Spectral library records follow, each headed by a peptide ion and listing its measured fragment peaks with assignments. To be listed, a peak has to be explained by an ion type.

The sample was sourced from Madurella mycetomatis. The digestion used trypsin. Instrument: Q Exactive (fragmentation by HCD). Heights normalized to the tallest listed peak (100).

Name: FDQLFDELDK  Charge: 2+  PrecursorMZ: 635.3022
147.113	46.6 "y1"
235.107	59.7 "a2"
262.140	75.5 "y2"
263.103	100.0 "b2"
358.162	43.8 "int(DEL)"
375.223	39.1 "y3"
376.188	21.0 "int(LFD)"
392.147	40.2 "int(FDE)"
486.256	32.1 "y4-H2O"
487.217	22.6 "b4-NH3"
504.274	72.6 "y4"
619.291	51.7 "y5"
766.366	73.5 "y6"
879.451	30.3 "y7"
990.486	30.3 "y8-NH3"
Certainty: almost certain, 99%